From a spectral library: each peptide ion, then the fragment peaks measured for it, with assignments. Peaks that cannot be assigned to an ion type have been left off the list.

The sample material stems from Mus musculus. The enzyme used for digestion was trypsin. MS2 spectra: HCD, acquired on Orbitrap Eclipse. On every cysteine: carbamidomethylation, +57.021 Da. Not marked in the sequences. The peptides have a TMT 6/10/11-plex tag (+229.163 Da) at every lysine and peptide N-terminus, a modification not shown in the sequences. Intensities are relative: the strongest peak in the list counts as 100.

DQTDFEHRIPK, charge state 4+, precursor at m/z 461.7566
MZ=110.0713|INT=26 (Imm-H)
MZ=120.0807|INT=88 (Imm-F)
MZ=230.1700|INT=54 (intact tag)
MZ=237.1676|INT=7 (y_2^2)
MZ=249.0979|INT=9 (int(EH-H2O))
MZ=267.1087|INT=6 (int(EH))
MZ=293.8621|INT=7 (y_5^3)
MZ=294.1671|INT=14 (int(HR))
MZ=345.1969|INT=100 (b_1)
MZ=371.7603|INT=11 (y_4^2)
MZ=376.2755|INT=53 (y_1)
MZ=423.2095|INT=7 (int(EHR))
MZ=431.7767|INT=7 (y_5-NH3^2)
MZ=440.2895|INT=75 (y_5^2)
MZ=445.2604|INT=24 (a_2)
MZ=473.2554|INT=61 (b_2)
MZ=473.3280|INT=97 (y_2)
MZ=495.8056|INT=13 (y_6-H2O^2)
MZ=504.8109|INT=32 (y_6^2)
MZ=546.3079|INT=7 (a_3)
MZ=556.2927|INT=12 (b_3-H2O)
MZ=557.2765|INT=5 (b_3-NH3)
MZ=570.2775|INT=7 (int(FEHR))
MZ=574.3028|INT=13 (b_3)
MZ=578.3450|INT=29 (y_7^2)
MZ=586.4121|INT=17 (y_3)
MZ=635.8584|INT=11 (y_8^2)
MZ=671.3186|INT=6 (b_4-H2O)
MZ=672.3036|INT=11 (b_4-NH3)
MZ=689.3297|INT=53 (b_4)
Confidence: confident